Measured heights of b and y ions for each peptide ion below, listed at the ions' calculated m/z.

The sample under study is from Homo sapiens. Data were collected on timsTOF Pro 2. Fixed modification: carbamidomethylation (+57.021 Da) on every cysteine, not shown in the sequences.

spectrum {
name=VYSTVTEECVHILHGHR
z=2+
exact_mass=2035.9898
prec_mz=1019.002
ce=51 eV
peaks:
'369.199','100' = y3
'451.219','71' = b4
'506.258','69' = y4
'619.342','88' = y5
'651.335','53' = b6
'732.426','60' = y6
'869.485','77' = y7
'1069.451','55' = b9
'1128.584','58' = y9
'1257.627','20' = y10
'1305.578','98' = b11
'1386.670','79' = y11
'1418.662','82' = b12
}

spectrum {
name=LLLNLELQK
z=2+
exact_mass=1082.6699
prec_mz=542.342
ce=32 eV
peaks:
'388.255','53' = y3
'454.302','38' = b4
'517.298','96' = y4
'630.382','49' = y5
'744.425','100' = y6
'857.509','73' = y7
'970.593','36' = y8
}

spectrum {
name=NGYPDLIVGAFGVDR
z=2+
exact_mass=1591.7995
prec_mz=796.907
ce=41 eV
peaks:
'335.135','23' = b3
'446.236','100' = y4
'547.215','35' = b5
'660.299','41' = b6
'664.341','59' = y6
'721.363','54' = y7
'820.431','53' = y8
'933.515','62' = y9
'1046.599','65' = y10
'1161.626','55' = y11
'1258.679','33' = y12
}